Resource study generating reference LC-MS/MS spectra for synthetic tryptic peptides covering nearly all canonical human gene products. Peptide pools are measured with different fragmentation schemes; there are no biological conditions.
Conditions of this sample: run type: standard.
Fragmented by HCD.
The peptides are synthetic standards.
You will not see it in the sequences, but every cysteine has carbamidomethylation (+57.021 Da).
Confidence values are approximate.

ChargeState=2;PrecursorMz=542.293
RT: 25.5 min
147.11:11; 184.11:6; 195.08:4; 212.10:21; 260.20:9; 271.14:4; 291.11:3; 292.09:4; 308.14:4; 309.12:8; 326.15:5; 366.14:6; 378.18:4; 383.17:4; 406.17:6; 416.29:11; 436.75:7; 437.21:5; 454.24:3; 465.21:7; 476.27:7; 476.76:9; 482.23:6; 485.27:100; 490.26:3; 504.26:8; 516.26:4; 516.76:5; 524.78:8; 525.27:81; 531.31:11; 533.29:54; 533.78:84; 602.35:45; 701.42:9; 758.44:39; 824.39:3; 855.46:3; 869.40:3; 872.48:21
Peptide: NPNGVADGVIK
Reliability: confident
Alternatives: none
PTMs: none; Calculated mass: 1082.5720 Da; Matched intensity: 79%; Precursor neutral mass: 1082.571 Da
Matched peaks: {"485.27": "y10^2+", "533.78": "precursor-17^2+", "533.29": "precursor-18^2+", "602.35": "y6", "758.44": "y8", "872.48": "y9", "212.10": "b2", "147.11": "y1", "416.29": "y4", "531.31": "y5", "701.42": "y7", "260.20": "y2", "476.76": "y10-17^2+", "309.12": "b3-17", "476.27": "y10-18^2+", "436.75": "y9^2+", "465.21": "b5-17", "184.11": "a2", "366.14": "b4-17", "482.23": "b5", "326.15": "b3", "383.17": "b4", "195.08": "b2-17", "308.14": "b3-18", "271.14": "internal NGV", "855.46": "y9-17", "454.24": "a5", "824.39": "b9"}